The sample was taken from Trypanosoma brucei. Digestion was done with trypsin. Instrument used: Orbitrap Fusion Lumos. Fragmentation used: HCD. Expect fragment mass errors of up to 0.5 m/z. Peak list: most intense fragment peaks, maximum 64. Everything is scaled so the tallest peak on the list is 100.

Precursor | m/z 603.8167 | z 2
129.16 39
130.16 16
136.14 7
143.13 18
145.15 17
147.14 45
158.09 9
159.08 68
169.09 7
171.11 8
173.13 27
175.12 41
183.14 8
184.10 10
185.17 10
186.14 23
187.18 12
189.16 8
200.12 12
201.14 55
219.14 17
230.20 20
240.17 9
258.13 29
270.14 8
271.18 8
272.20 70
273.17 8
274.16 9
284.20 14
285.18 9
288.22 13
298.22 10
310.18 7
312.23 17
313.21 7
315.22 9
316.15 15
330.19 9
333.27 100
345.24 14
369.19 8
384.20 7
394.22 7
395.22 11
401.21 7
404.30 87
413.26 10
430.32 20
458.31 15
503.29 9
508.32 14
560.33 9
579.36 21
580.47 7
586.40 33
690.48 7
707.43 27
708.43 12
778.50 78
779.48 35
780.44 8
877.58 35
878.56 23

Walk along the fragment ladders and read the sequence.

Precursor m/z 603.8167, charge 2+, neutral mass 1205.619 Da.

y ions, from the C-terminus, starting at water plus a proton (19.018):
y1 175.12: +156.10 = R
y2 274.16: +99.04 = V
y3 345.24: +71.08 = A
y4 508.32: +163.08 = Y
y5 579.36: +71.04 = A
y6 707.43: +128.07 = K/Q
y7 778.50: +71.07 = A
y8 877.58: +99.08 = V
Difference between MH+ and the last y ion: 329.05 = an open gap

b series, read from the N-terminus, beginning at a proton (1.007):
b2 145.15: +144.14 = a gap consistent with G + S
b4 330.19: +185.04 = a gap consistent with A + N, or G + K/Q

Partial sequence: (144.14 Da)(185.04 Da)VA(K/Q)AYAVR.

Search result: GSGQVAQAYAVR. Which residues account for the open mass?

GS weighs 144.053, for the gap of 144.14.
GQ weighs 185.080, for the gap of 185.04.
Whole peptide: calculated 1205.615 Da, measured 1205.619.

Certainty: almost certain
Fragment annotation: 136.14 -> immonium Y; 145.15 -> b2+; 175.12 -> y1+; 184.10 -> b3-H2O+; 274.16 -> y2+; 312.23 -> b4-H2O+; 330.19 -> b4+; 345.24 -> y3+; 401.21 -> a5+; 503.29 -> y9++; 508.32 -> y4+; 579.36 -> y5+; 580.47 -> y5+ M+1; 690.48 -> y6-NH3+; 707.43 -> y6+; 708.43 -> y6+ M+1; 778.50 -> y7+; 779.48 -> y7+ M+1; 877.58 -> y8+; 878.56 -> y8+ M+1